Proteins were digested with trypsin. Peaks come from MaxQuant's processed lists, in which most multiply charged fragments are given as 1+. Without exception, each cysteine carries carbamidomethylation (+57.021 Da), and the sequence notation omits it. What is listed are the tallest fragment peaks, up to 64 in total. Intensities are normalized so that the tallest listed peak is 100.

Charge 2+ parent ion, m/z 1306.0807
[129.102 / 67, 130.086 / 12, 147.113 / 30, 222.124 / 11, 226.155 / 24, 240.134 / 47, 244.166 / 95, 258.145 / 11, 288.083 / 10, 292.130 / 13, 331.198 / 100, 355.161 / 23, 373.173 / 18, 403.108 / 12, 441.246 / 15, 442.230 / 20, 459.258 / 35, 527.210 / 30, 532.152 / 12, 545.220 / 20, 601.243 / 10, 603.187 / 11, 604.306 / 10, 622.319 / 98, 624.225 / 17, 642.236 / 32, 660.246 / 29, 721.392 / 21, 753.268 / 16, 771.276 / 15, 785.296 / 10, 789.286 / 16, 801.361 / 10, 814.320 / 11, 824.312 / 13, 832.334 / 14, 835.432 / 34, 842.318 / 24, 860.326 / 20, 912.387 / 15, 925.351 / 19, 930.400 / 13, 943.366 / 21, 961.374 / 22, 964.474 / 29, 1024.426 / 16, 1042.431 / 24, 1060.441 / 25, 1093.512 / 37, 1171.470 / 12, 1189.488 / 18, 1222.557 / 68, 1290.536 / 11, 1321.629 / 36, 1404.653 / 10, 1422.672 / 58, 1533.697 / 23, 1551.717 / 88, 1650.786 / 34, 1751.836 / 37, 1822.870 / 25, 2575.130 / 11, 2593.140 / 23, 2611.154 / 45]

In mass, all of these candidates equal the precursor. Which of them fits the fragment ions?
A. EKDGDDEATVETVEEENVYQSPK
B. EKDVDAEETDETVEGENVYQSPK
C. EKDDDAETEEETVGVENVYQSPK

EKDGDDEATVETVEEENVYQSPK, labeled A. Number of matched b and y ions: 26 for A, 10 for B and 10 for C.

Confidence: almost certain, 99%
Ions assigned: 129.10 is y1-H2O, 130.09 is y1-NH3, 147.11 is y1, 226.16 is y2-H2O, 240.13 is b2-H2O, 244.17 is y2, 258.15 is b2, 288.08 is DGD internal, 292.13 is YQ internal, 331.20 is y3, 355.16 is b3-H2O, 373.17 is b3, 403.11 is DGDD internal, 441.25 is y4-H2O, 442.23 is y4-NH3, 459.26 is y4, 527.21 is b5-H2O, 545.22 is b5, 604.31 is y5-H2O, 622.32 is y5, 642.24 is b6-H2O, 660.25 is b6, 721.39 is y6, 771.28 is b7-H2O, 789.29 is b7, 832.33 is a8, 835.43 is y7, 842.32 is b8-H2O, 860.33 is b8, 943.37 is b9-H2O, 961.37 is b9, 964.47 is y8, 1042.43 is b10-H2O, 1060.44 is b10, 1093.51 is y9, 1171.47 is b11-H2O, 1189.49 is b11, 1222.56 is y10, 1290.54 is b12, 1321.63 is y11, 1404.65 is y12-H2O, 1422.67 is y12, 1533.70 is y13-H2O, 1551.72 is y13, 1650.79 is y14, 1751.84 is y15, 1822.87 is y16, 2611.15 is precursor